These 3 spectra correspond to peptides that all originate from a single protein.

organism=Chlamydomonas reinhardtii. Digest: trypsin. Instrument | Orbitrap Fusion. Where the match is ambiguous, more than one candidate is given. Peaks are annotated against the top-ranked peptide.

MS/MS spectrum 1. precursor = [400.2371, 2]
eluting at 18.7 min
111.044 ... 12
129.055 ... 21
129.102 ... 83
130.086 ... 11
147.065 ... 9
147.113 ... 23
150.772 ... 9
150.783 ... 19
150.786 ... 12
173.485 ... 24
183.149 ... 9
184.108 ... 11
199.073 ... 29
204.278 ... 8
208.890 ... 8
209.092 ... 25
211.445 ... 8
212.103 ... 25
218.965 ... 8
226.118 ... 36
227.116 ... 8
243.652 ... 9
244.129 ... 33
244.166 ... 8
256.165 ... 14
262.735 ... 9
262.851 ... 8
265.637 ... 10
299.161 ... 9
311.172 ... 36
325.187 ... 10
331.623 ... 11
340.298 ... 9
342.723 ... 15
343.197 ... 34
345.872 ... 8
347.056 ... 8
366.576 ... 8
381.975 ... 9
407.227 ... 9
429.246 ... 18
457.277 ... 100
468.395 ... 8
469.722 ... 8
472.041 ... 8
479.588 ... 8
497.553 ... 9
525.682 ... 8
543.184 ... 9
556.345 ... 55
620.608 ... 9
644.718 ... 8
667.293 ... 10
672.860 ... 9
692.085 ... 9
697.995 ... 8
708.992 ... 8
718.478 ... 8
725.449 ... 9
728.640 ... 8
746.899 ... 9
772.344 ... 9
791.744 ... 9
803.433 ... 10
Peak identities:
129.102  y1-H2O+
130.086  y1-NH3+
147.113  y1+
226.118  b2-H2O+
244.129  b2+
311.172  internal VPN
325.187  b3-H2O+
342.723  y6++
343.197  b3+
457.277  y4+
556.345  y5+
Ranked matches: {"DKVPNVK": "95%"}

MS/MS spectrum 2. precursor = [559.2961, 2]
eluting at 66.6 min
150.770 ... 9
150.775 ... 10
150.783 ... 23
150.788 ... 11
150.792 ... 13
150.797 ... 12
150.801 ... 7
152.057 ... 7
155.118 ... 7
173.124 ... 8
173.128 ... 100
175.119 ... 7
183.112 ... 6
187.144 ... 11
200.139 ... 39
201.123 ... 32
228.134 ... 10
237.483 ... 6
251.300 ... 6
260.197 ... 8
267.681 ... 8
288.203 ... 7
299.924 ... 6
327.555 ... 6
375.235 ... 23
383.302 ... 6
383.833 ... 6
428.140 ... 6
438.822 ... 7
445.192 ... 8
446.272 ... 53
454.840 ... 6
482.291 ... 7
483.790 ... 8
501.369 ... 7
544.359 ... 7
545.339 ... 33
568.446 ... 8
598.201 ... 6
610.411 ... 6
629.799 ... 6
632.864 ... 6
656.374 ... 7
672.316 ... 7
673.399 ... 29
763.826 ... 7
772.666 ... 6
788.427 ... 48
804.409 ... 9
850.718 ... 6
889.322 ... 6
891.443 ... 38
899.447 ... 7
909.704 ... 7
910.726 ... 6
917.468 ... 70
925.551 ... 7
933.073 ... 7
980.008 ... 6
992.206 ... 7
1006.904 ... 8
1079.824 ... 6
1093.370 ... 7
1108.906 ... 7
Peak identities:
173.128  a2+
175.119  y1+
183.112  b2-H2O+
200.139  internal QV-CO
201.123  b2+
228.134  internal QV
288.203  y2+
375.235  y3+
445.192  b4+
446.272  y4+
545.339  y5+
656.374  y6-NH3+
672.316  b6+
673.399  y6+
788.427  y7+
917.468  y8+
Ranked matches: {"SLEDQVASIR": "99%"}

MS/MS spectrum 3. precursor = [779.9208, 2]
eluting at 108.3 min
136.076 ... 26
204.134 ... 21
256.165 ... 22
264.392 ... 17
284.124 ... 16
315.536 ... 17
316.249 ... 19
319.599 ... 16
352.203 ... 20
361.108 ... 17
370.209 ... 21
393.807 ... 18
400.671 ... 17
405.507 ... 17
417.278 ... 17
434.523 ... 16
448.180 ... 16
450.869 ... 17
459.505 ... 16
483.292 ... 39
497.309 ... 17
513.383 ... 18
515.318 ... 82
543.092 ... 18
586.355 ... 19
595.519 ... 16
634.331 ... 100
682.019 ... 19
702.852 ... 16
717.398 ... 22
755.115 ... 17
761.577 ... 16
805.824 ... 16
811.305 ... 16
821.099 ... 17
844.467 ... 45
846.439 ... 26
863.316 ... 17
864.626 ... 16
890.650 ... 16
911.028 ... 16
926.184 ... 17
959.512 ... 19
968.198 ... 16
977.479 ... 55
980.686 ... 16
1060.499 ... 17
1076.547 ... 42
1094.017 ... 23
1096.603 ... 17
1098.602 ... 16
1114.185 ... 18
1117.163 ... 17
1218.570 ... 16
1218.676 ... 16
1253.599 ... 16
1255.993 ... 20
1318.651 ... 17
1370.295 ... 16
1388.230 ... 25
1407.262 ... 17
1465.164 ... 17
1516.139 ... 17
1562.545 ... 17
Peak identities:
204.134  y2+
256.165  b3+
483.292  b6+
497.309  y5-H2O+
515.318  y5+
586.355  y6+
717.398  y7+
846.439  y8+
977.479  y9+
1076.547  y10+
Ranked matches: {"AALAGVVMEMAPTLGK": "99%"}

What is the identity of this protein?
Phosphatase PP2A regulatory subunit A/Splicing factor 3B subunit 1-like HEAT repeat domain-containing protein (CHLRE_11g477300v5, A0A2K3D8G0).

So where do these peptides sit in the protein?
AALAGVVMEMAPTLGK (336-351), SLEDQVASIR (443-452), DKVPNVK (524-530).

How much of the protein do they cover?
Together they cover 33 out of 585 residues (6%).